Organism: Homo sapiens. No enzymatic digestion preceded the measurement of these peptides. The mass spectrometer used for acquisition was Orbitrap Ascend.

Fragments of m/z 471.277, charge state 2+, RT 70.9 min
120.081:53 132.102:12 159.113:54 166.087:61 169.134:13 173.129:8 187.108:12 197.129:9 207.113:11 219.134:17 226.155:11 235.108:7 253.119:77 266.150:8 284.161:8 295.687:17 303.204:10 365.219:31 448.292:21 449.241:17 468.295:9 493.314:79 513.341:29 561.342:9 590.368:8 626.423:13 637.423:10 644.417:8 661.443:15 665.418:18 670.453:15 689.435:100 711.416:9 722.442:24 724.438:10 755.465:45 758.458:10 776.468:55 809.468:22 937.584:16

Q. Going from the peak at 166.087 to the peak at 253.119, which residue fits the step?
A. The two peaks differ by 87.032; this matches serine (S), residue mass 87.032.

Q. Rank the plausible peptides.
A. KPPAVPVSF
Probability correct: 99%

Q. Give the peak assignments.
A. 689.435 = b7 | 493.314 = b5 | 253.119 = y2 | 166.087 = y1 | 776.468 = b8 | 120.081 = imm F | 365.219 = int. PPAV | 295.687 = b6^2 | 449.241 = y4 | 661.443 = a7 | 169.134 = int. VP-CO | 226.155 = b2 | 758.458 = b8-H2O | 197.129 = int. VP | 561.342 = int. PPAVPV | 266.150 = int. PPA | 284.161 = int. PVS | 590.368 = b6 | 235.108 = y2-H2O
Further peaks fit a co-eluting peptide: SVELPIVGK, 2+, precursor 471.29. Ions: 187.108 = b2 | 303.204 = y3 | 513.341 = y5 | 626.423 = y6 | 755.465 = y7